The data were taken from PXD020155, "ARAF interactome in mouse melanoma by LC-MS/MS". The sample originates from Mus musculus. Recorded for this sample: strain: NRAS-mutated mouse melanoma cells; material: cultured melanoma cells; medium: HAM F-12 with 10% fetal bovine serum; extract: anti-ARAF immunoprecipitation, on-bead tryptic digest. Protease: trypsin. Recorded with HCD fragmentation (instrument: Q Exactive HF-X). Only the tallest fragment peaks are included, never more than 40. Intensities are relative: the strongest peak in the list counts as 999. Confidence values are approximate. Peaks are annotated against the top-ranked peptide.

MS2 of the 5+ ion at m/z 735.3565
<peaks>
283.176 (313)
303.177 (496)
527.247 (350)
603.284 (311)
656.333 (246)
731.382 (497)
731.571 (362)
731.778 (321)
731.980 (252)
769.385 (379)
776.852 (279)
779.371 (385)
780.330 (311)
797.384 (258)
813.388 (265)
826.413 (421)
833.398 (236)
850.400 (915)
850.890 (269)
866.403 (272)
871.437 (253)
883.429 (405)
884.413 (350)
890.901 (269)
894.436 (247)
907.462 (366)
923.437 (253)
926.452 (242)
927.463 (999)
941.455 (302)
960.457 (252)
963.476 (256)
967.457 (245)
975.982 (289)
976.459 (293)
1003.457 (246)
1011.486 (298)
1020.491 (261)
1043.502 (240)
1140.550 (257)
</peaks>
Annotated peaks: 776.852 is y16++ | 779.371 is b7 | 826.413 is b15++ | 833.398 is y17++ | 850.400 is b8 | 890.901 is y18++ | 907.462 is y10 | 963.476 is b9 | 967.457 is y20-NH3++ | 1011.486 is y21++ | 1020.491 is b10 | 1140.550 is y23-NH3++
Proposed peptide: (ac)-SHVAVENALGLDQQFAGLDLNSSDNQSGGSTASKGR (90%)
Chemical formula: C151H242N48O59
Theoretical neutral mass: 3671.7412 Da
Mass error: +1.3 ppm
Intensity explained: 31%
Cleavages seen: 9 of 35
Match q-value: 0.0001
Taxon: Mus musculus
Precursor neutral mass: 3671.746 Da
Residues the ladder does not order: S1-N7, L11-F15, A16-L18, N21-Q26, S27-R36